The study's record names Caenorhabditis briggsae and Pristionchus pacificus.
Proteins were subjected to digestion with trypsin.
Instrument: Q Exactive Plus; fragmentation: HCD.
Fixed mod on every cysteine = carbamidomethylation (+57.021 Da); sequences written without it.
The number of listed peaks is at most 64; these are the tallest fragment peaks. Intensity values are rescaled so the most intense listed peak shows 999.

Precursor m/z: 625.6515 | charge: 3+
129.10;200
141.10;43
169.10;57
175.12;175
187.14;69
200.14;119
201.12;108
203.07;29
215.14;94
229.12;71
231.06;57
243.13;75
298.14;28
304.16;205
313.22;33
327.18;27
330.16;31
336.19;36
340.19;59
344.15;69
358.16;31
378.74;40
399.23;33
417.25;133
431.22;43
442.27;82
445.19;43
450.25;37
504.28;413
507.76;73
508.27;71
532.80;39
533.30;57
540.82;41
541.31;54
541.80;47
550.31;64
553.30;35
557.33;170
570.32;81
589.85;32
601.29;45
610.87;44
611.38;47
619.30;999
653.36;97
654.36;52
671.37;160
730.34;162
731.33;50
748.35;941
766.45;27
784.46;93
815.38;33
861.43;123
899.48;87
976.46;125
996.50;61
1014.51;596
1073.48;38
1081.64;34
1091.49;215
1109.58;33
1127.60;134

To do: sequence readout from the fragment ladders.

The precursor ion (m/z 625.6515, charge 3+) has a neutral mass of 1873.933 Da.

We read the y series from the C-terminus, starting from water plus a proton (19.018):
y1 175.12: +156.10 = R
y2 304.16: +129.04 = E
y3 417.25: +113.09 = L/I
y4 504.28: +87.03 = S
y5 619.30: +115.02 = D
y6 748.35: +129.05 = E
y7 861.43: +113.08 = L/I
y8 976.46: +115.03 = D
y9 1091.49: +115.03 = D
Between the last y ion and the whole peptide (MH+): 783.45 = a stretch of undetermined residues

The b series is read from the N-terminus and starts from a proton (1.007):
b2 200.14: +199.13 = a gap that could be A + K
b3 313.22: +113.08 = L/I
b4 442.27: +129.05 = E
b5 570.32: +128.05 = Q
b6 671.37: +101.05 = T
b7 784.46: +113.09 = L/I
b8 899.48: +115.02 = D
b9 1014.51: +115.03 = D
b10 1127.60: +113.09 = L/I

The steps fix [199.13 Da]LEQTLDDLEDSLER, where a mass stands for residues that they leave open. I and L are not distinguished.

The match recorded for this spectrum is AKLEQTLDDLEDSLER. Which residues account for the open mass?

AK accounts for the 199.13 gap (calc. 199.132).
Total: 1873.927 Da calculated, 1873.933 Da from the precursor.

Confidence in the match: 0.95
Assignments:
175.12 → y1 +R
304.16 → y2 +E
417.25 → y3 +L
504.28 → y4 +S
619.30 → y5 +D
748.35 → y6 +E
861.43 → y7 +L
431.22 → y7^2+
976.46 → y8 +D
1091.49 → y9 +D
200.14 → b2 +AK
313.22 → b3 +L
442.27 → b4 +E
570.32 → b5 +Q
671.37 → b6 +T
336.19 → b6^2+
784.46 → b7 +L
899.48 → b8 +D
450.25 → b8^2+
1014.51 → b9 +D
507.76 → b9^2+
1127.60 → b10 +L
601.29 → y5-H2O
730.34 → y6-H2O
1073.48 → y9-H2O
553.30 → b5-NH3
653.36 → b6-H2O
327.18 → b6-H2O^2+
766.45 → b7-H2O
996.50 → b9-H2O
1109.58 → b10-H2O
187.14 → int(TL-CO)
201.12 → int(SL)
203.07 → int(DS)
215.14 → int(TL)
229.12 → int(LD)
231.06 → int(DD)
243.13 → int(LE)
330.16 → int(TLD)
344.15 → int(LDD)
358.16 → int(DLE)
445.19 → int(TLDD)